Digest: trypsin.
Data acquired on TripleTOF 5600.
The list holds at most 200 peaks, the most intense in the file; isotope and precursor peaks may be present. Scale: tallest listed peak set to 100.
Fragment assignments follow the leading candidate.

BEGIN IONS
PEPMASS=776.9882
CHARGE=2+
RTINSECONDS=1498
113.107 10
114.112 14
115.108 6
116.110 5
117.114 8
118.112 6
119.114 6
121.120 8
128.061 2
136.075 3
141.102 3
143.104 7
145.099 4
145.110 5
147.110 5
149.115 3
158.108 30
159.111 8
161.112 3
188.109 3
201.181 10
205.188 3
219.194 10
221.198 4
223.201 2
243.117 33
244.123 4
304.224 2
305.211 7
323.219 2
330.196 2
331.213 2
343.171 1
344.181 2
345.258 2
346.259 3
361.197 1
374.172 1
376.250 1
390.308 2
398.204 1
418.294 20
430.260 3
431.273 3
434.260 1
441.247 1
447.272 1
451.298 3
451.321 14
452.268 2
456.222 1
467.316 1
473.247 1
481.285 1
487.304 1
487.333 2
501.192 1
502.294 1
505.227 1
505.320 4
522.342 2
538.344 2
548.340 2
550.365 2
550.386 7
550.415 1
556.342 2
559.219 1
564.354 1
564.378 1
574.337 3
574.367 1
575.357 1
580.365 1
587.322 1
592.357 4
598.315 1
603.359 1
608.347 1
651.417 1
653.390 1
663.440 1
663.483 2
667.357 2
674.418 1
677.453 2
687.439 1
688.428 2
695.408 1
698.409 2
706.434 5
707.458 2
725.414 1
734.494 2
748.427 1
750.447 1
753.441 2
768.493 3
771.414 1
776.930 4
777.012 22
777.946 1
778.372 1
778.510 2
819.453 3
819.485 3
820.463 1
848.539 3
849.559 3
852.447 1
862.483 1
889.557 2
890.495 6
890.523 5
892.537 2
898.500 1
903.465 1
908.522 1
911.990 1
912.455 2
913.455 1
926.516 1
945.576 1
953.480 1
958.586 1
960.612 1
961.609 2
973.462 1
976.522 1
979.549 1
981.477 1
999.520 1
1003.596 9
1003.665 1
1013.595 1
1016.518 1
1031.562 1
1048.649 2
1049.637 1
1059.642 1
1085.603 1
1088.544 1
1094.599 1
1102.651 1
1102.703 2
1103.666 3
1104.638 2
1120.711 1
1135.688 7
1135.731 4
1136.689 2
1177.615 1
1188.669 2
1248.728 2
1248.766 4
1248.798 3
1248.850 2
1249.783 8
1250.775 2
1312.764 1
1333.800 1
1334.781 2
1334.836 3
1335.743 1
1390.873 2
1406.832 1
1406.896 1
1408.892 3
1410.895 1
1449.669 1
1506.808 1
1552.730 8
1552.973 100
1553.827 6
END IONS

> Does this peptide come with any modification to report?
Yes, report an iTRAQ 8-plex tag on the N-terminus and an iTRAQ 8-plex tag on K9.

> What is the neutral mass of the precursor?
(m/z − 1.00728) × 2 = 1551.962 Da.

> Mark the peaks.
- 1552.973: parent
- 418.294: b1
- 451.321: y1
- 114.112: reporter
- 113.107: reporter
- 1003.596: b7
- 117.114: reporter
- 121.120: reporter
- 305.211: cleaved tag
- 1135.688: y8
- 550.386: y2
- 118.112: reporter
- 119.114: reporter
- 115.108: reporter
- 890.523: b6
- 116.110: reporter
- 592.357: b3
- 505.320: b2
- 848.539: y5
- 574.337: b3-H2O
- 819.485: b5
- 768.493: parent-NH3++
- 1136.689: y8 M+1
- 1048.649: y7
- 663.483: y3
- 390.308: a1
- 734.494: y4
- 564.354: a3
- 1102.651: b8
- 687.439: b4-H2O

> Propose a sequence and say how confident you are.
(+304.21)-ISSINAIVK(+304.21)
Certainty: 0.98

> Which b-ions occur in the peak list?
b1, b2, b3, b5, b6, b7 and b8.

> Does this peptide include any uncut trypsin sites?
No site was missed.

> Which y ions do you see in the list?
y1, y2, y3, y4, y5, y7 and y8.